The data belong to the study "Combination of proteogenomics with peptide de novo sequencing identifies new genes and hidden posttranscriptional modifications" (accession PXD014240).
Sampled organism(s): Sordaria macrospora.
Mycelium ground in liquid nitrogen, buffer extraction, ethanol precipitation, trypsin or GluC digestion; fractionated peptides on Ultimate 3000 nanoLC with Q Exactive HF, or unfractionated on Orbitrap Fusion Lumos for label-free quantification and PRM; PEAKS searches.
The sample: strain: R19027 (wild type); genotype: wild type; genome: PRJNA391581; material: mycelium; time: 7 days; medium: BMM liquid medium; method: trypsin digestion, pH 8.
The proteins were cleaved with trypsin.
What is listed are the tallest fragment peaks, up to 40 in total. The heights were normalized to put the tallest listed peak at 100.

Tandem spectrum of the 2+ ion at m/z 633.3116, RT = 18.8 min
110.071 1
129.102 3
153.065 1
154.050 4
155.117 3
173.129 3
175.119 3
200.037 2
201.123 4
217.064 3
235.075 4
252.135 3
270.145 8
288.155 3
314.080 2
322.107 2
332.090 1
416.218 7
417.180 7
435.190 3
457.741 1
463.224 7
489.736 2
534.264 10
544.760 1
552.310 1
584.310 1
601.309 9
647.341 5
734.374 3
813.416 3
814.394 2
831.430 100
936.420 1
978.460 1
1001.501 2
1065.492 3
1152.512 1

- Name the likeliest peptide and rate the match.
  LSSM(ox)PSLAGSGSR
Match confidence: very high
Not ruled out: none

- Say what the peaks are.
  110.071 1 unknown
129.102 3 unknown
153.065 1 unknown
154.050 4 unknown
155.117 3 unknown
173.129 3 a2
175.119 3 y1
200.037 2 unknown
201.123 4 b2
217.064 3 int SM(ox)-H2O
235.075 4 int SM(ox)
252.135 3 unknown
270.145 8 b3-H2O
288.155 3 b3
314.080 2 unknown
322.107 2 int SSM(ox)
332.090 1 unknown
416.218 7 y9^2
417.180 7 b4-H2O
435.190 3 b4
457.741 1 unknown
463.224 7 y5
489.736 2 y10^2
534.264 10 y6
544.760 1 unknown
552.310 1 unknown
584.310 1 unknown
601.309 9 prec-CH4SO^2
647.341 5 y7
734.374 3 y8
813.416 3 y9-H2O
814.394 2 y9-NH3
831.430 100 y9
936.420 1 unknown
978.460 1 y10
1001.501 2 y11-CH4SO
1065.492 3 y11
1152.512 1 y12

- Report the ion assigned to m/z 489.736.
  The peak at m/z 489.736 comes from y10^2, that is, the last 10 residues (MPSLAGSGSR), charge 2+.

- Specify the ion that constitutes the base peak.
  Assignment for m/z 831.430: y9, i.e. the last 9 residues (PSLAGSGSR), charge 1+.

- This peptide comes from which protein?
  GRIP domain-containing protein (SMACR_06837, A0A8S8ZL06), residues 1049 to 1061.